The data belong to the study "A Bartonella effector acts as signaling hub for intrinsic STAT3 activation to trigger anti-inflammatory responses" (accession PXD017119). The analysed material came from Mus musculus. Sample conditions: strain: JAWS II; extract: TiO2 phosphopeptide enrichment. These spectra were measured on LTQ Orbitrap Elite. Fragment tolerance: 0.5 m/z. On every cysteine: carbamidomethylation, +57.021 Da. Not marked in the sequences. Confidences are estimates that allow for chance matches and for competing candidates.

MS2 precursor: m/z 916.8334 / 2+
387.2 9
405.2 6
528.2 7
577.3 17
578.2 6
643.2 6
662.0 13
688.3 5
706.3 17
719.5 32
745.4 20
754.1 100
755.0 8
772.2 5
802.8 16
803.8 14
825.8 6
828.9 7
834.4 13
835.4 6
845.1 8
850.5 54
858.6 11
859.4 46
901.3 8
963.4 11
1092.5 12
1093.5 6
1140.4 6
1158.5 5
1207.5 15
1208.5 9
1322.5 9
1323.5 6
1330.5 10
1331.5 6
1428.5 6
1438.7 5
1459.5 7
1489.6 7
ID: IDS[+79.9663]DDDEEKEGDEEK
Estimated confidence: 99%
PTMs: phosphorylation on S3
Calculated monoisotopic mass: 1831.6521 Da
Precursor error: +0.1 ppm
From protein: Protein IWS1 homolog (Iws1, Q8C1D8)
Protein's organism: Mus musculus
Stretches of unproven order: I1-D2, G11-D12, E13-K15
Annotation:
387.2 9 y3-18
405.2 6 y3
528.2 7 b5-98
577.3 17 y5
578.2 6 y5 isotope
643.2 6 b6-98
662.0 13 y11^2
688.3 5 y6-18
706.3 17 y6
719.5 32 y12^2
745.4 20 ?
754.1 100 y13-98^2
755.0 8 ?
772.2 5 b7-98
802.8 16 y13^2
803.8 14 ?
825.8 6 ?
828.9 7 ?
834.4 13 y7
835.4 6 y7 isotope
845.1 8 ?
850.5 54 ?
858.6 11 ?
859.4 46 ?
901.3 8 b8-98
963.4 11 y8
1092.5 12 y9
1093.5 6 y9 isotope
1140.4 6 ?
1158.5 5 b10-98
1207.5 15 y10
1208.5 9 y10 isotope
1322.5 9 y11
1323.5 6 y11 isotope
1330.5 10 b12-98
1331.5 6 b12-98 isotope
1428.5 6 b12
1438.7 5 ?
1459.5 7 b13-98
1489.6 7 ?